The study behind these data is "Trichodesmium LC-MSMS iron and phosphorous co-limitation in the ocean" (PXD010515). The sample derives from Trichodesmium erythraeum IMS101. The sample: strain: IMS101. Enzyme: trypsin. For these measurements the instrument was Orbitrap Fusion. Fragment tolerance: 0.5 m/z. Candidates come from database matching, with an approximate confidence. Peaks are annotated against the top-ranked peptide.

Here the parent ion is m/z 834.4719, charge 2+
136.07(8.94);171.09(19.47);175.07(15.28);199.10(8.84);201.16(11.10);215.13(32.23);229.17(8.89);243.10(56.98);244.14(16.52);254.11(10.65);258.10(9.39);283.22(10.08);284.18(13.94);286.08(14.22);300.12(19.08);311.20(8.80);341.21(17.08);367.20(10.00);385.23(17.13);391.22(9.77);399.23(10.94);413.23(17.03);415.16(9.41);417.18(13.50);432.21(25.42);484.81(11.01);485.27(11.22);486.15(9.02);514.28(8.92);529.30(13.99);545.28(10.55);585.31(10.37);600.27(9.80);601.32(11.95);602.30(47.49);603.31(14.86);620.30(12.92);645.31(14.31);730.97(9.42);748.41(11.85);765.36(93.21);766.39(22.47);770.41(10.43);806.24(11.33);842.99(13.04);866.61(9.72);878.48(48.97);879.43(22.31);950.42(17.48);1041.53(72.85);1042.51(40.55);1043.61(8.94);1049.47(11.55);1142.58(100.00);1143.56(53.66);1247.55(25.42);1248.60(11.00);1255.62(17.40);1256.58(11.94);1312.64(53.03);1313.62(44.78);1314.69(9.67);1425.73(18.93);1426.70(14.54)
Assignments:
175.07,y1 +R
432.21,y4 +GLS
545.28,y5 +I
602.30,y6 +G
765.36,y7 +Y
878.48,y8 +I
1041.53,y9 +Y
1142.58,y10 +T
1255.62,y11 +L
1312.64,y12 +G
1425.73,y13 +I
243.10,b2 +IE
413.23,b4 +IG
415.16,y4-NH3
585.31,y6-NH3
215.13,a2
385.23,a4
136.07,imm. Y
603.31,y6 13C
766.39,y7 13C
879.43,y8 13C
1042.51,y9 13C
1143.56,y10 13C
1256.58,y11 13C
1313.62,y12 13C
1426.70,y13 13C
Proposed sequence: IEIGLTYIYGIGLSR (99%)
Modifications: none | Precursor error: -0.1 ppm | From protein: Small ribosomal subunit protein uS13 (rpsM, Q110C9) | Organism: Trichodesmium erythraeum